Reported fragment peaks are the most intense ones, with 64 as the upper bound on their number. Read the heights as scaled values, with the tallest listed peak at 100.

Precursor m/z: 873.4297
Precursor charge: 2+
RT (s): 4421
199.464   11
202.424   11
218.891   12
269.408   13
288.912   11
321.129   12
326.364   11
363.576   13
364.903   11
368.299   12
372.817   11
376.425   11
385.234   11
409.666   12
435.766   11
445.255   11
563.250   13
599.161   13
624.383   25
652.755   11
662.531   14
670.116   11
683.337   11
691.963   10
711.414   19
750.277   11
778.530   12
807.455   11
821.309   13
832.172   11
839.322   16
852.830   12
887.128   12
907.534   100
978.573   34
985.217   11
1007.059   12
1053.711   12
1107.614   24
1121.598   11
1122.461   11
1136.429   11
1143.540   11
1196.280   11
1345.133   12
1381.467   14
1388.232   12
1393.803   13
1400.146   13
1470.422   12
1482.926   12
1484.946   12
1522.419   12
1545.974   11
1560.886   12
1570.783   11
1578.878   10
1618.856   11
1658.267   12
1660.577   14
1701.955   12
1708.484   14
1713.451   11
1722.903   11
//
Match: EGASFM[Oxidation]EAPVSPVGPVR [strong]
Backbone bonds with an ion: 5 of 16 | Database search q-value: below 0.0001 | Measured neutral mass: 1744.845 Da | Order taken from the database: E1-M6, P9-V10, P12-R17
Peak identities: y6 (624.383), y7 (711.414), b7-H2O (750.277), b8-H2O (821.309), b8 (839.322), y9 (907.534), y10 (978.573), y11 (1107.614)

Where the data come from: The sample was prepared from Chlamydomonas reinhardtii. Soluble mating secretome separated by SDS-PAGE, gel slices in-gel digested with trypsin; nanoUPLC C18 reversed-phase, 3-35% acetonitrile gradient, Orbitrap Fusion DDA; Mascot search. Digestion was done with trypsin. Data were collected on Orbitrap Fusion.